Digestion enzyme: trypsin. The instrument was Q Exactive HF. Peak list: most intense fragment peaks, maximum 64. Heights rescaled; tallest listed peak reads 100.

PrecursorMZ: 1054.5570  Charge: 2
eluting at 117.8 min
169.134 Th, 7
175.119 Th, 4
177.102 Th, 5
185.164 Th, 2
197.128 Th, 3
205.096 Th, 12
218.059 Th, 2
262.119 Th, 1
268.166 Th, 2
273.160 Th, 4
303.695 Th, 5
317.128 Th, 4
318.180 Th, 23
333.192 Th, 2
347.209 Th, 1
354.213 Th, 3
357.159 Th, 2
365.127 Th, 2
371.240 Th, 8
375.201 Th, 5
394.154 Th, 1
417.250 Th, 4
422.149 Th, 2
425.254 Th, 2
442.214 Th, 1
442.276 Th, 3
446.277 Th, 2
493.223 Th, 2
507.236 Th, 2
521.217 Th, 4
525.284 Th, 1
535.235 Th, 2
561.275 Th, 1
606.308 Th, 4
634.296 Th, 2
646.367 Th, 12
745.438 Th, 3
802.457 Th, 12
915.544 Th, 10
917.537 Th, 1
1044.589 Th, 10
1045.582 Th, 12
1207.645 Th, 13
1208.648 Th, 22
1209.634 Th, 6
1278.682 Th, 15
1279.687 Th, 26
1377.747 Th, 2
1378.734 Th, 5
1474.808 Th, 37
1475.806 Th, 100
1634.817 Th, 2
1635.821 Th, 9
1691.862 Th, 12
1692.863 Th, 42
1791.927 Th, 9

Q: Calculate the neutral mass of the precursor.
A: Neutral mass = 2 × (m/z − 1.00728) = 2107.099 Da.

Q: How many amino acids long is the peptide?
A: Residue count: 20.

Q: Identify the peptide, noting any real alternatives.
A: GFIVGC[+57.0215]PVAYELGVGFAPVR (0.99)

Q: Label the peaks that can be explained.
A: {"1474.808": "y_14", "318.180": "b_3", "1278.682": "y_12", "1207.645": "y_11", "802.457": "y_8", "646.367": "y_6", "205.096": "b_2", "1691.862": "y_16", "915.544": "y_9", "1044.589": "y_10", "371.240": "y_3", "177.102": "a_2", "375.201": "int. VGFA", "606.308": "a_6", "417.250": "b_4", "175.119": "y_1", "317.128": "int. VGC[+57.0215]", "442.276": "y_4", "745.438": "y_7", "354.213": "y_3-NH3", "1634.817": "y_15", "357.159": "int. C[+57.0215]PV", "1377.747": "y_13", "268.166": "int. PVA", "425.254": "y_4-NH3", "634.296": "b_6"}

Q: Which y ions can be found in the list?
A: y1, y3, y4, y6, y7, y8, y9, y10, y11, y12, y13, y14, y15 and y16.

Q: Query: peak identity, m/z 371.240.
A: Assignment for m/z 371.240: y_3, i.e. the last 3 residues (PVR), charge 1+.